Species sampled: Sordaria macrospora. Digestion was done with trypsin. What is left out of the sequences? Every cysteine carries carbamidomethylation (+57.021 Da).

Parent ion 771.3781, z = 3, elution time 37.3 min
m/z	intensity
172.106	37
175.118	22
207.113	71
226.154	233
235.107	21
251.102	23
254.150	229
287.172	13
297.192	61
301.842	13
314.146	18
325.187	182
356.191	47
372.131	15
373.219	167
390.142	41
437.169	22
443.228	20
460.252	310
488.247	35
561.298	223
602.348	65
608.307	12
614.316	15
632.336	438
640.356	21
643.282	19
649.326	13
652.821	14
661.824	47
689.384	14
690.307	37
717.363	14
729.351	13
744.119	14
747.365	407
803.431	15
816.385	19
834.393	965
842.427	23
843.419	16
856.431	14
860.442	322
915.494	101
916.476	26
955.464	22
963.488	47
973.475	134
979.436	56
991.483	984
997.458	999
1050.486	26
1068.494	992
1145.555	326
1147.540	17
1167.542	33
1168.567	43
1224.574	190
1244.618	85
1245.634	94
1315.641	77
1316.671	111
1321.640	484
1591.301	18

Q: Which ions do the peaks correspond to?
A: 175.12 (y1), 207.11 (AY-CO internal), 235.11 (AY internal), 251.10 (YS internal), 254.15 (PGV internal), 287.17 (b3), 325.19 (PGVA internal), 356.19 (y3-NH3), 373.22 (y3), 437.17 (AYSD internal), 443.23 (y4-NH3), 460.25 (y4), 488.25 (PGVAY internal), 561.30 (y5), 602.35 (b6), 614.32 (y6-H2O), 632.34 (y6), 649.33 (b15-H2O^2+), 652.82 (y13-NH3^2+), 689.38 (b7), 729.35 (y7-H2O), 747.37 (y7), 803.43 (b9), 816.39 (y8-H2O), 834.39 (y8), 842.43 (b10-H2O), 843.42 (b10-NH3), 860.44 (b10), 963.49 (a11), 973.48 (b11-H2O), 979.44 (y9-H2O), 991.48 (b11), 997.46 (y9), 1050.49 (y10-H2O), 1068.49 (y10), 1145.56 (b13), 1167.54 (y11), 1224.57 (y12), 1244.62 (b14), 1321.64 (y13)

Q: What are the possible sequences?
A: {"KASTTISGGGMPGVAYSDATSPTR": "99%"}